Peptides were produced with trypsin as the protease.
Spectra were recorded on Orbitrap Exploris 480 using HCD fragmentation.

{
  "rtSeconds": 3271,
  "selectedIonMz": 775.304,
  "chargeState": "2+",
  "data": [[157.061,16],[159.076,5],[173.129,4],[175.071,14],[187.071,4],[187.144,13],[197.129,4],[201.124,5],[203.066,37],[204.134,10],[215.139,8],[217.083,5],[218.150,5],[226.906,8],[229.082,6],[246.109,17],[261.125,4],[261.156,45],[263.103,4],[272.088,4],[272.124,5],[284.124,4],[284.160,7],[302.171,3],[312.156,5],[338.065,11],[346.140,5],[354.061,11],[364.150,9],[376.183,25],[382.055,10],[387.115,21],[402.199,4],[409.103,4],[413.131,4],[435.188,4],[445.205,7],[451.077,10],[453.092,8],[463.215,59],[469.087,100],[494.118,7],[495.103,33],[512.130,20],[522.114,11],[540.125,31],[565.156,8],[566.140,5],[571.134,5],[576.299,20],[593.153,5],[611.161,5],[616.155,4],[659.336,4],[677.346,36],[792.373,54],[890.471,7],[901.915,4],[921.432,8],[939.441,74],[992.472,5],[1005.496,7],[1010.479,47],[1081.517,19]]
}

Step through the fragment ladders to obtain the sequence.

For the precursor at m/z 775.304 in charge state 2+, the neutral mass is 1548.593 Da.

The y series is read from the C-terminus and starts from water plus a proton (19.018):
y2 204.134: +185.116 = a gap that may be G + K (this step gives no order)
y3 261.156: +57.022 = G
y4 376.183: +115.027 = D
y5 463.215: +87.032 = S
y6 576.299: +113.084 = L/I
y7 677.346: +101.047 = T
y8 792.373: +115.027 = D
y9 939.441: +147.068 = F
y10 1010.479: +71.038 = A
y11 1081.517: +71.038 = A
Intact peptide (MH+) less the final y ion: 468.08 = a gap (residues unknown)

b ions in order from the N-terminus, measured from a proton (1.007):
b2 203.066: +202.059 = a gap that may be A + M, or D + S (this step gives no order)
b3 354.061: +150.995 = C(+47.98)
b4 469.087: +115.026 = D
b5 540.125: +71.038 = A
b6 611.161: +71.036 = A

The steps fix (202.059 Da)C[Trioxidation]DAAFDTLSDG(185.116 Da), where a mass stands for residues that they leave open. Any L could be I.

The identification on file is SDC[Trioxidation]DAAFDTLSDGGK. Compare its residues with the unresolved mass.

202.059 Da is SD, whose residues add up to 202.059.
185.116 Da is GK, whose residues add up to 185.116.
Its calculated mass is 1548.589 Da, and the precursor gives 1548.593.

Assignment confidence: 90%
Assigned peaks: 469.087 = b4, 939.441 = y9, 463.215 = y5, 792.373 = y8, 1010.479 = y10, 261.156 = y3, 203.066 = b2, 677.346 = y7, 540.125 = b5, 376.183 = y4, 512.130 = a5, 576.299 = y6, 1081.517 = y11, 175.071 = a2, 187.144 = TL-CO internal, 338.065 = C[Trioxidation]DA internal, 354.061 = b3, 522.114 = b5-H2O, 204.134 = y2, 382.055 = DC[Trioxidation]D internal, 451.077 = b4-H2O, 364.150 = FDT internal, 921.432 = y9-H2O, 215.139 = TL internal, 453.092 = DC[Trioxidation]DA internal, 284.160 = TLS-H2O internal, 445.205 = y5-H2O, 992.472 = y10-H2O, 593.153 = b6-H2O, 217.083 = DT internal, 611.161 = b6, 346.140 = FDT-H2O internal, 201.124 = LS internal, 159.076 = DA-CO internal, 435.188 = AFDT internal, 263.103 = FD internal, 197.129 = TL-H2O internal, 659.336 = y7-H2O, 187.071 = DA internal, 409.103 = C[Trioxidation]DAA internal, 173.129 = LS-CO internal, 302.171 = TLS internal